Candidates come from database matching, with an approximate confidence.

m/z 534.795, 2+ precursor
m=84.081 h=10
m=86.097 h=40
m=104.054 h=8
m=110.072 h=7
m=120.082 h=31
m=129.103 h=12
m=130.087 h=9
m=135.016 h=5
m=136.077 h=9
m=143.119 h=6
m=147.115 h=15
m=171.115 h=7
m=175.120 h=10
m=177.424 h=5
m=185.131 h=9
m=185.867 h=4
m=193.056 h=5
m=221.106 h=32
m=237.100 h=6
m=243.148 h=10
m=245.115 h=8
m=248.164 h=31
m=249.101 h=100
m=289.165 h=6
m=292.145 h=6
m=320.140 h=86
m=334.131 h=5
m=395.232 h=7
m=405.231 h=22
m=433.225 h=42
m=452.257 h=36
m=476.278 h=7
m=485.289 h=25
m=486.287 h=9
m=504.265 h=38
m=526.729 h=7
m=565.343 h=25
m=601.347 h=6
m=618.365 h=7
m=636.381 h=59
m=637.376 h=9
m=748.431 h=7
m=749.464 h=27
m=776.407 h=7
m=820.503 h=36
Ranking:
#1 (-17.03)-QHALAIGFTK (99%)
Intensity explained: 82% | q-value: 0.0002
Interpreted peaks:
ion	m/z
y1	147.12
y2	248.16
y3	395.23
y4	452.26
y5	565.34
y6	636.38
y7	749.46
y8	820.50
b2	249.10
b3	320.14
b4	433.23
b5	504.27
y1-H2O	129.10
y1-NH3	130.09
y6-H2O	618.37
a2	221.11
a3	292.15
a4	405.23
internal-IG-CO	143.12
internal-IG	171.12
internal-AL	185.13
imm. K-NH3	84.08
imm. L/I	86.10
imm. H	110.07
imm. F	120.08

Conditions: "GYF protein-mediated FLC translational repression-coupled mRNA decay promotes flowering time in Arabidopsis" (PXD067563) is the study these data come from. Sample origin: Arabidopsis thaliana. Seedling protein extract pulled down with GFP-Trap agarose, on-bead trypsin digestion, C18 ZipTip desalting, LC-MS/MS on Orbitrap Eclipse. Conditions of this sample: material: seedlings; time: 1 week old; genotype: wild type; treatment: GFP-Trap pull-down; extract: GFP-Trap immunoprecipitate, on-bead digest. Enzyme used for proteolysis: trypsin. MS instrument: Orbitrap Eclipse | fragmentation: HCD.